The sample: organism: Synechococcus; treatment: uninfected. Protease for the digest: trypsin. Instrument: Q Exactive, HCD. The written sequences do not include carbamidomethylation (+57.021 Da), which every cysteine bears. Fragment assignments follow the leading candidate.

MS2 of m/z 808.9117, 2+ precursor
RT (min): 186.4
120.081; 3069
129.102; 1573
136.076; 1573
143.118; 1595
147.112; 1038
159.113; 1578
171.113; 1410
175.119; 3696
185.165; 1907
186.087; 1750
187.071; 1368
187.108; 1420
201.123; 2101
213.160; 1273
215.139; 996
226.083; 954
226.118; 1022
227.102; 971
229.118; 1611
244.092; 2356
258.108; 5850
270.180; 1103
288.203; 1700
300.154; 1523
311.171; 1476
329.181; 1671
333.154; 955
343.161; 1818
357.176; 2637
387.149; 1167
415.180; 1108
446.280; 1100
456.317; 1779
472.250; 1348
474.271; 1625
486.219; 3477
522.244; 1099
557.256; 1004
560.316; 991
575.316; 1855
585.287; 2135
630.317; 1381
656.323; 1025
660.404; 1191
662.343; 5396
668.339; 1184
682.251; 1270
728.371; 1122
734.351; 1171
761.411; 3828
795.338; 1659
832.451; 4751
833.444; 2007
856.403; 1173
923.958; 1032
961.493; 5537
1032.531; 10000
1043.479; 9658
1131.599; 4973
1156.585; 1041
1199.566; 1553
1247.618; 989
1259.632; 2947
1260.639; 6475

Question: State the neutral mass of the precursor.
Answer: By the relation M = (m/z − 1.00728) × 2, M is 1615.809 Da.

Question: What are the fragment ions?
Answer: int. AV-CO = 143.12; int. VS-CO = 159.11; int. AV = 171.11; y1 = 175.12; b2 = 187.07; int. VS = 187.11; int. VE-CO = 201.12; int. VE = 229.12; b3 = 258.11; y2 = 288.20; int. AVE = 300.15; a4 = 329.18; b4 = 357.18; int. DAVE = 415.18; y9-H2O++ = 472.25; b5 = 486.22; y5 = 575.32; b6 = 585.29; b7 = 656.32; y6 = 662.34; y7 = 761.41; y8 = 832.45; b9 = 856.40; y9 = 961.49; y10 = 1032.53; y11 = 1131.60; y12 = 1260.64

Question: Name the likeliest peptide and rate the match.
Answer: ADAVEVAEAVSSAELR
Match probability: 99%

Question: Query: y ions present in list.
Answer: y1, y2, y5, y6, y7, y8, y9, y10, y11 and y12.

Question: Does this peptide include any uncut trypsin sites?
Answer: Missed sites: 0.

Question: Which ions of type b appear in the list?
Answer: b2, b3, b4, b5, b6, b7 and b9.